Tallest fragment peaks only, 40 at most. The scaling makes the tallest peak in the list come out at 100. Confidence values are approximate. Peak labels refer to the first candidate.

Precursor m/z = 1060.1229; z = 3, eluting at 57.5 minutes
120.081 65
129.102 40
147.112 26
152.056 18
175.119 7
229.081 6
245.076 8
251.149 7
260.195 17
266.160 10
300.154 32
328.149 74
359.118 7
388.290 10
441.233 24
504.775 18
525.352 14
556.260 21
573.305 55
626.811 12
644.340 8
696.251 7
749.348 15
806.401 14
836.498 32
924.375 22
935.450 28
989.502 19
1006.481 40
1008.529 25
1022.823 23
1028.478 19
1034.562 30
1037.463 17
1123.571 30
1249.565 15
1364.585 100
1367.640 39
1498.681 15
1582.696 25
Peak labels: 1364.585 = b13+; 328.149 = b3+; 120.081 = immonium F; 1006.481 = b9+; 129.102 = y1-H2O+; 1367.640 = y12-H3PO4+; 836.498 = y7-H3PO4+; 300.154 = a3+; 1123.571 = y10-H3PO4+; 935.450 = b8+; 147.112 = y1+; 1582.696 = b15+; 441.233 = b4+; 556.260 = b5+; 504.775 = y9-H3PO4++; 260.195 = y2+; 1249.565 = b12+; 1498.681 = y13-H3PO4+; 525.352 = y4+; 806.401 = b7+; 626.811 = y11-H3PO4++; 388.290 = y3+; 266.160 = internal HK; 245.076 = internal ED; 251.149 = internal LH; 359.118 = internal GGED; 229.081 = b2+
Interpretation: [+42.0106]-ADVLDLHEAGGEDFAMDEDGDES[+79.9663]IHKLK
ID confidence: 99%
Other candidates: none close
Modifications: acetylation on the N-terminus and phosphorylation on S23
Mass error: -0.5 ppm
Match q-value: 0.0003
Protein match: RNA-binding protein 8A (RBM8A, Q9Y5S9)
Location: 2-29
Taxon: Homo sapiens
Order taken from the database: A1-D2, L6-H7, G10-E12, F14-A15, M16-I24

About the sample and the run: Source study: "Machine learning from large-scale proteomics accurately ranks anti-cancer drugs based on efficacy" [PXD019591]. The sample derives from Homo sapiens. Sample details: material: cancer cell line. Digestion protease: trypsin. Acquired on Q Exactive Plus.